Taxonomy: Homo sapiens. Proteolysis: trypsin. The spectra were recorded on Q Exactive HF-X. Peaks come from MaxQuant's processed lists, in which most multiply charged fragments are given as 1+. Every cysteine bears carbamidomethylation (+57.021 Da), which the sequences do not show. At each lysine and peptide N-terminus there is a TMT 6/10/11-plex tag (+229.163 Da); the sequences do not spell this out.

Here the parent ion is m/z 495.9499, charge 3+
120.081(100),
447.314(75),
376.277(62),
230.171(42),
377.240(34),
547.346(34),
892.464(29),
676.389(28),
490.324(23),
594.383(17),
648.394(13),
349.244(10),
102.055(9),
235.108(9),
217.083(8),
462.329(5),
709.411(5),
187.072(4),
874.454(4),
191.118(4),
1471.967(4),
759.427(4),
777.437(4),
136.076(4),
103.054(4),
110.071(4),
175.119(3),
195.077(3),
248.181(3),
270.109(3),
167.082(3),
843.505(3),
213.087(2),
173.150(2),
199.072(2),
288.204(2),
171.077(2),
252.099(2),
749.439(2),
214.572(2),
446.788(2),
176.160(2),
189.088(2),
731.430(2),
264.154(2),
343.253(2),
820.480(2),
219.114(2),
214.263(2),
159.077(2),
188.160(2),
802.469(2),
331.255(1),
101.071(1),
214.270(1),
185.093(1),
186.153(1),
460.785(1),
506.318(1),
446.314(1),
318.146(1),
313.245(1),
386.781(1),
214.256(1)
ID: FLGETDFAK
Reliability: 99%
PTMs: only the fixed ones; Calculated mass: 1484.8281 Da; Backbone bonds with an ion: 8 of 8; Taxon: Homo sapiens; Observed mass: 1484.828 Da; Residues whose order the peaks leave open: none
Peaks accounted for:
| m/z | ion |
|---|---|
| 120.081 | imm. F |
| 447.314 | y2 |
| 376.277 | y1 |
| 230.171 | whole tag |
| 377.240 | b1 |
| 547.346 | b3 |
| 892.464 | b6 |
| 676.389 | b4 |
| 490.324 | b2 |
| 594.383 | y3 |
| 648.394 | a4 |
| 349.244 | a1 |
| 102.055 | imm. E |
| 217.083 | internal-TD |
| 462.329 | a2 |
| 709.411 | y4 |
| 187.072 | internal-GE |
| 874.454 | b6-H2O |
| 191.118 | internal-FA-CO |
| 759.427 | b5-H2O |
| 777.437 | b5 |
| 199.072 | internal-TD-H2O |
| 749.439 | a5 |
| 189.088 | internal-TD-CO |
| 219.114 | internal-FA |
| 159.077 | internal-GE-CO |